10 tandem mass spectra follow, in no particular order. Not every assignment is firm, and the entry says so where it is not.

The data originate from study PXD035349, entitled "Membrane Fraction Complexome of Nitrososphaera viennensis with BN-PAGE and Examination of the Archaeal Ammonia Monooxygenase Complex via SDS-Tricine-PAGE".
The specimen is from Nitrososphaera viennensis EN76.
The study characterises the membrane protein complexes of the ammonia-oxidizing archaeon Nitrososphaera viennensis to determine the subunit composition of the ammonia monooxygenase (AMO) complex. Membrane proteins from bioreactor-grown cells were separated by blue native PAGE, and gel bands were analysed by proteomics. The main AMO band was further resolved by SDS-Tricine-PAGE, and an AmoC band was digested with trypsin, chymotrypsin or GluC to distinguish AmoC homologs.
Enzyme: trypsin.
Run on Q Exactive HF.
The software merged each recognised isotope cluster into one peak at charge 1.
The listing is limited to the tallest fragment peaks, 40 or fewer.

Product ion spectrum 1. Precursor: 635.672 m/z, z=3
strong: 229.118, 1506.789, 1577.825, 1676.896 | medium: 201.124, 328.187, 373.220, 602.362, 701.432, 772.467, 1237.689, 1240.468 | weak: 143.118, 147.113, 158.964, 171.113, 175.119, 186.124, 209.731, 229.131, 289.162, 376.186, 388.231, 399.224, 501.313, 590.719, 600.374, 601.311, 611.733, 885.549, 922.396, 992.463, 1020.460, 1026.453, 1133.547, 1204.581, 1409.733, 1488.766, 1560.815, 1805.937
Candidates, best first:
1. VEVAPGDGSSVLAVTLVNR with a sodium ion in place of a proton (+21.982 Da) (unlocalised) - very likely
From protein: CARDB domain-containing protein (NVIE_028570, A0A060HUM0) | Residues: 66-84 | Neutral mass: 1903.994 Da
Peak assignments: 143.12 -> VA-CO internal, 171.11 -> VA internal, 175.12 -> y1, 201.12 -> a2, 229.12 -> b2, 289.16 -> y2, 328.19 -> b3, 388.23 -> y3, 399.22 -> b4, 501.31 -> y4, 602.36 -> y5, 701.43 -> y6, 772.47 -> y7, 885.55 -> y8, 992.46 -> a11, 1020.46 -> b11, 1133.55 -> b12, 1204.58 -> b13, 1409.73 -> y14, 1488.77 -> y15-H2O, 1506.79 -> y15, 1577.83 -> y16, 1676.90 -> y17, 1805.94 -> y18

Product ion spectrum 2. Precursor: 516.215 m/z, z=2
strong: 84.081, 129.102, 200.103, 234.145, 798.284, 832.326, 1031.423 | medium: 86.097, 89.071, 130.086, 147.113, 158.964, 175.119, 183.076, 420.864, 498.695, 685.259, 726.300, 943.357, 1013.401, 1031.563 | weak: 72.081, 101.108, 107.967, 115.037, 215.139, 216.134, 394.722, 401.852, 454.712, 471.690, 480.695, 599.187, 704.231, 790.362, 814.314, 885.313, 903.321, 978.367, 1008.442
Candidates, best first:
1. AQFC(+57.02)GPDSK + a sodium ion in place of a proton (+21.982 Da) (site open) - very likely
From protein: Putative streptogramin lyase (NVIE_003330, A0A060HCR5) | Residues: 72-80 | Neutral mass: 1030.415 Da
Peak assignments: 84.08 -> immonium K-NH3, 101.11 -> immonium K, 129.10 -> y1-H2O, 130.09 -> y1-NH3, 147.11 -> y1, 183.08 -> b2-NH3, 200.10 -> b2, 216.13 -> y2-H2O, 234.15 -> y2, 471.69 -> y8-H2O^2, 480.70 -> y8^2, 685.26 -> y6, 798.28 -> b7, 814.31 -> y7-H2O, 832.33 -> y7, 885.31 -> b8, 943.36 -> y8-NH3, 1031.42 -> parent

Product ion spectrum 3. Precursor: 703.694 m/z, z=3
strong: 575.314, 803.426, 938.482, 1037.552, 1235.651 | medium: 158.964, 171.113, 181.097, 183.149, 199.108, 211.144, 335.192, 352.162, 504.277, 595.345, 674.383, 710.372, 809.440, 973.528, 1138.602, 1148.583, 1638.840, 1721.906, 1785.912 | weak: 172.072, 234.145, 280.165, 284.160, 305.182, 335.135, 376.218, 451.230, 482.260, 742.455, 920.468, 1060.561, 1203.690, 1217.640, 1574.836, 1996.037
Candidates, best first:
1. STITTGLSEASSGIEVAGAATGK isolated at M+1 - very likely
Backbone bonds with an ion: 7 of 22 | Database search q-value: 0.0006 | From protein: Flagellin (flaB2, A0A060HIR5) | Residues: 43-65 | Neutral mass: 2108.060 Da (M+1 peak)
Peak assignments: 284.16 -> b3-H2O, 305.18 -> y3, 376.22 -> y4, 504.28 -> y6, 575.31 -> y7, 803.43 -> y9, 973.53 -> y11, 1060.56 -> y12

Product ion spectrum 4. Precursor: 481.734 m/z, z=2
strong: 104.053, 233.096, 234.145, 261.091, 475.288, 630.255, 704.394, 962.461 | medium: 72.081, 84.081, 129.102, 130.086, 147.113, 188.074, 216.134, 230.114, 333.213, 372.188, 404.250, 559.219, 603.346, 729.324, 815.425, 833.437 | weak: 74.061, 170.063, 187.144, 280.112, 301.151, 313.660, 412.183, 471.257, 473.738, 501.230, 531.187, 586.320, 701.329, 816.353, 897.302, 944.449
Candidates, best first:
1. M(+15.99)E(-18.01)TQAAVSK - very likely
Backbone bonds with an ion: 8 of 8 | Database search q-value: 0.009 | From protein: A-type ATP synthase subunit I (atpI, A0A060HN12) | Residues: 21-29 | Neutral mass: 961.453 Da
Peak assignments: 72.08 -> immonium V, 74.06 -> immonium T, 84.08 -> immonium K-NH3, 104.05 -> immonium M, 129.10 -> y1-H2O, 130.09 -> y1-NH3, 147.11 -> y1, 216.13 -> y2-H2O, 230.11 -> TQ internal, 234.15 -> y2, 301.15 -> TQA internal, 333.21 -> y3, 372.19 -> TQAA internal, 404.25 -> y4, 412.18 -> E(-18.01)TQA internal, 475.29 -> y5, 559.22 -> b5, 586.32 -> y6-NH3, 603.35 -> y6, 630.26 -> b6, 701.33 -> a7, 704.39 -> y7, 729.32 -> b7, 815.43 -> y8, 816.35 -> b8, 962.46 -> parent

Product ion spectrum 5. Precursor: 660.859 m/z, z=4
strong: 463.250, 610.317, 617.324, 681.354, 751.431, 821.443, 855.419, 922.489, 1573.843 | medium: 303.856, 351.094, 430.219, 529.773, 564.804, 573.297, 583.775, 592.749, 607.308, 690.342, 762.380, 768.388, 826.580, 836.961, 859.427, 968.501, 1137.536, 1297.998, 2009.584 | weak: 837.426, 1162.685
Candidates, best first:
1. M(+31.99)KTTLTLTPLKPTDVLSSAFGGTTK - long shot
Neutral mass: 2639.407 Da
Peak assignments: 463.25 -> y5, 607.31 -> b5, 610.32 -> y6, 681.35 -> y7, 690.34 -> b6-H2O, 768.39 -> y8, 821.44 -> b7, 836.96 -> b15^2, 855.42 -> y9, 922.49 -> b8, 968.50 -> y10, 1573.84 -> b14

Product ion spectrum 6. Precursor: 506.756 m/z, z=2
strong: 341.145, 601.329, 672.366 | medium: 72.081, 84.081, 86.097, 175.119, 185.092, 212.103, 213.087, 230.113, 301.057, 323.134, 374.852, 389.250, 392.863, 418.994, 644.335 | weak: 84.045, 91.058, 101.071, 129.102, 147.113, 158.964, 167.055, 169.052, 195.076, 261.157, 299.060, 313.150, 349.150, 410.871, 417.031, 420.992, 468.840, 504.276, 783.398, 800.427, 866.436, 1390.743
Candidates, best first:
1. (+26.02)-EGQAPDLTR - very likely
Backbone bonds with an ion: 6 of 8 | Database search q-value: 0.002 | From protein: Peptidase (NVIE_000010, A0A060HLW8) | Residues: 431-439 | Neutral mass: 1011.497 Da
Peak assignments: 84.05 -> immonium E-H2O, 86.10 -> immonium L/I, 101.07 -> immonium Q, 175.12 -> y1, 185.09 -> a2, 195.08 -> b2-H2O, 213.09 -> b2, 313.15 -> a3, 323.13 -> b3-H2O, 341.15 -> b3, 389.25 -> y3, 504.28 -> y4, 601.33 -> y5, 672.37 -> y6, 783.40 -> y7-NH3, 800.43 -> y7

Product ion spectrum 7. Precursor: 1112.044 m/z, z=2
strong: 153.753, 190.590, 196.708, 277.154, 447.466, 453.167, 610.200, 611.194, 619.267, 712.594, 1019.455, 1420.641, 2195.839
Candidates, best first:
1. IYLANEVSNTVSVVDGN(+0.98)DNAK - long shot
2. IYLANEVSNTVSVVDGNDN(+0.98)AK - long shot
Neutral mass: 2222.073 Da
Peak assignments under the best match: 277.15 -> b2, 619.27 -> y6, 1019.46 -> y10, 1420.64 -> y14

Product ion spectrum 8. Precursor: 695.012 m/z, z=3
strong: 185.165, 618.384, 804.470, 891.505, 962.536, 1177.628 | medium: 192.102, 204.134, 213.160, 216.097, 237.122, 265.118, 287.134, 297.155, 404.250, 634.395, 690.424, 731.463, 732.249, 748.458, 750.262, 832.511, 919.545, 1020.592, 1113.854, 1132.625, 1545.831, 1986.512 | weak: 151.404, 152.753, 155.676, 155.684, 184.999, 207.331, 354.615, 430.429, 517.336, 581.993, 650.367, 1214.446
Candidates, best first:
1. YTDNGESPAQTSTITISIGK - very likely
Backbone bonds with an ion: 9 of 19 | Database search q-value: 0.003 | From protein: Uncharacterized protein (NVIE_016740, A0A060HS03) | Residues: 574-593 | Neutral mass: 2082.014 Da
Peak assignments: 204.13 -> y2, 237.12 -> a2, 265.12 -> b2, 297.16 -> PAQ internal, 404.25 -> y4, 517.34 -> y5, 618.38 -> y6, 650.37 -> y13-NH3^2, 731.46 -> y7, 750.26 -> b7-NH3, 832.51 -> y8, 919.55 -> y9, 1020.59 -> y10

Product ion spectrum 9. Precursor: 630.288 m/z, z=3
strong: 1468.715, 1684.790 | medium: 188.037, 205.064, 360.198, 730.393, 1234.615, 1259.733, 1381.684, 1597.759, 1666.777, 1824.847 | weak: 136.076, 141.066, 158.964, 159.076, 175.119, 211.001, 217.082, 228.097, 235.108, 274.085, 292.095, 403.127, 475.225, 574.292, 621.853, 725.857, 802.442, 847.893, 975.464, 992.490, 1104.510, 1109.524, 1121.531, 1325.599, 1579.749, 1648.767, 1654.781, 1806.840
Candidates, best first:
1. GM(+15.99)SESFLEFDRVN(+0.98)GQR - near certain
Backbone bonds with an ion: 12 of 15 | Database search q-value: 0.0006 | From protein: histidine kinase (NVIE_026350, A0A060HK76) | Residues: 156-171 | Neutral mass: 1887.842 Da
Peak assignments: 141.07 -> b2-CH4SO, 175.12 -> y1, 205.06 -> b2, 217.08 -> SE internal, 228.10 -> b3-CH4SO, 235.11 -> SF internal, 274.09 -> b3-H2O, 292.10 -> b3, 360.20 -> y3, 403.13 -> b4-H2O, 475.23 -> y4, 574.29 -> y5, 725.86 -> y12-H2O^2, 730.39 -> y6, 975.46 -> y8-NH3, 992.49 -> y8, 1104.51 -> y9-NH3, 1121.53 -> y9, 1234.62 -> y10, 1381.68 -> y11, 1468.72 -> y12, 1579.75 -> y13-H2O, 1597.76 -> y13, 1666.78 -> y14-H2O, 1684.79 -> y14

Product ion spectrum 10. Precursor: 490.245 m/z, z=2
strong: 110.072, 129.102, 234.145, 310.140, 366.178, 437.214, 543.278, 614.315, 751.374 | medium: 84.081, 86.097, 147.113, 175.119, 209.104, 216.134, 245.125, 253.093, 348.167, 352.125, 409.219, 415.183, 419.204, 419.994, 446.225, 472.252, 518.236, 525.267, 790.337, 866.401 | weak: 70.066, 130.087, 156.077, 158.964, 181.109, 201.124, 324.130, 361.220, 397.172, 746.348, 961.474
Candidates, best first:
1. LDHAPPDSK - near certain
Backbone bonds with an ion: 7 of 8 | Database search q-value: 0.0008 | From protein: Putative heme-copper oxidase subunit II (coxB, A0A060HPG5) | Residues: 32-40 | Neutral mass: 978.475 Da | Termini: one end was not made by the enzyme
Peak assignments: 70.07 -> immonium P, 84.08 -> immonium K-NH3, 86.10 -> immonium L/I, 110.07 -> immonium H, 129.10 -> y1-H2O, 130.09 -> y1-NH3, 147.11 -> y1, 181.11 -> HA-CO internal, 201.12 -> a2, 209.10 -> HA internal, 216.13 -> y2-H2O, 234.15 -> y2, 253.09 -> DH internal, 310.14 -> PPD internal, 324.13 -> DHA internal, 348.17 -> b3-H2O, 366.18 -> b3, 397.17 -> PPDS internal, 409.22 -> a4, 419.20 -> b4-H2O, 437.21 -> b4, 446.23 -> y4, 525.27 -> y5-H2O, 543.28 -> y5, 614.32 -> y6, 746.35 -> b7, 751.37 -> y7, 866.40 -> y8